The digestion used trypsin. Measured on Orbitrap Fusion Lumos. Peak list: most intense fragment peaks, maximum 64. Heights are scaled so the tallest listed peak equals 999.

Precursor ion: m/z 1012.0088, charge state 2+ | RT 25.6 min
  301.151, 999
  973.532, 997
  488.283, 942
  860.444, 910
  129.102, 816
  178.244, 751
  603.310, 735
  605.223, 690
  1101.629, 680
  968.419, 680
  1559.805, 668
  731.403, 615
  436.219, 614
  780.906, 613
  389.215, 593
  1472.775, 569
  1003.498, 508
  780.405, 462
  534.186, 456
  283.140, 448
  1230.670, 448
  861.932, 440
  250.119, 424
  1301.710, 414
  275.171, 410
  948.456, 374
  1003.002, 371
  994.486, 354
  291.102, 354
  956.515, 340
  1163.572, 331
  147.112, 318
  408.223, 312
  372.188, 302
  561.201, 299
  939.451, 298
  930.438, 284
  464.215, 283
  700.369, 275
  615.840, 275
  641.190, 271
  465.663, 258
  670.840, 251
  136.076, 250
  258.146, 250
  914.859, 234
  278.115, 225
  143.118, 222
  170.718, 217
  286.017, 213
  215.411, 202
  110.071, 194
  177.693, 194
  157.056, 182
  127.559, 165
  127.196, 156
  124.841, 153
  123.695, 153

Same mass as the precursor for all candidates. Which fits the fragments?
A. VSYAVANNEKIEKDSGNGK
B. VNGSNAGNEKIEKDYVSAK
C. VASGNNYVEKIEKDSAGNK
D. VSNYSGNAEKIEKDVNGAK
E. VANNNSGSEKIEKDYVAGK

Answer D: VSNYSGNAEKIEKDVNGAK. How many b and y ions does each candidate match? 2 for A, 1 for B, 3 for C, 19 for D and 2 for E.

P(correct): 0.99
Fragment annotation: {"129.102": "y1-H2O", "136.076": "imm(Y)", "147.112": "y1", "250.119": "internal NY-CO", "258.146": "y3-NH3", "275.171": "y3", "278.115": "internal NY", "283.140": "b3-H2O", "301.151": "b3", "372.188": "y4-NH3", "389.215": "y4", "436.219": "a4", "464.215": "b4", "488.283": "y5", "603.310": "y6", "615.840": "y11 2+", "731.403": "y7", "780.405": "y15 2+", "780.906": "y15 2+ isotope", "860.444": "y8", "861.932": "y16 2+", "930.438": "b18-NH3 2+", "973.532": "y9", "1003.002": "precursor-H2O 2+", "1003.498": "precursor-NH3 2+", "1101.629": "y10", "1163.572": "b11", "1230.670": "y11", "1301.710": "y12", "1472.775": "y14", "1559.805": "y15"}